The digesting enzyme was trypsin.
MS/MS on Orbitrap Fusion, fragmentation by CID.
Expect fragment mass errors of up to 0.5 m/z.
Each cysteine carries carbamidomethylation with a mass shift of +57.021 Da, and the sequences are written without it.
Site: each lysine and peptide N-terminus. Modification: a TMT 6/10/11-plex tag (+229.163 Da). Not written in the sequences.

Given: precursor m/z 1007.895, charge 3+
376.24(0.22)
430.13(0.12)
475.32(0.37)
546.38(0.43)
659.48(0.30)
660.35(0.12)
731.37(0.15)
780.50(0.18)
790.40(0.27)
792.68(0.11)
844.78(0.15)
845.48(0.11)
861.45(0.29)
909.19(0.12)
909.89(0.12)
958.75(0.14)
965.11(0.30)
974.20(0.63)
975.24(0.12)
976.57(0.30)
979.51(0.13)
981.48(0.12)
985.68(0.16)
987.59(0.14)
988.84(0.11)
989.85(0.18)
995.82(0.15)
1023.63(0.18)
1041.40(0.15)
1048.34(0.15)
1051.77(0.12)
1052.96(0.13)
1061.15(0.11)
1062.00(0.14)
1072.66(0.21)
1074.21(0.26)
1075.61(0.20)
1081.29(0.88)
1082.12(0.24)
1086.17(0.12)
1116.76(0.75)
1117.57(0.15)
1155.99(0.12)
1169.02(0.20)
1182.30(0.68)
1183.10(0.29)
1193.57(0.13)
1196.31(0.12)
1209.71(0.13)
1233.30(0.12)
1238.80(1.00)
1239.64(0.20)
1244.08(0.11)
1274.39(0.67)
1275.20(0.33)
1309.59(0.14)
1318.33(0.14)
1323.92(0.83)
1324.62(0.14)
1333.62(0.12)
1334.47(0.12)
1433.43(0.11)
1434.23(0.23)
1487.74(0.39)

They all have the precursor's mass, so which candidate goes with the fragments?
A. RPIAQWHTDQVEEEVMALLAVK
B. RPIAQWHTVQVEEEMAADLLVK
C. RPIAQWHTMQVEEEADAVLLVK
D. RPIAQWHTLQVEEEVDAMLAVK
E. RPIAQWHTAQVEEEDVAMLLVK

D, that is, RPIAQWHTLQVEEEVDAMLAVK. Count of matched b and y ions: 17 for A, 8 for B, 7 for C, 24 for D and 7 for E.

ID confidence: 99%
Peaks accounted for: 376.24 (y1); 475.32 (y2); 546.38 (y3); 659.48 (y4); 790.40 (y5); 861.45 (y6); 976.57 (y7); 1075.61 (y8); 1333.62 (y10); 981.48 (b6); 780.50 (b11++); 974.20 (b14++); 1023.63 (b15++); 1081.29 (b16++); 1116.76 (b17++); 1182.30 (b18++); 1238.80 (b19++); 1274.39 (b20++); 1323.92 (b21++); 965.11 (b14-H2O++); 660.35 (y4 iso1); 1334.47 (y10 iso1)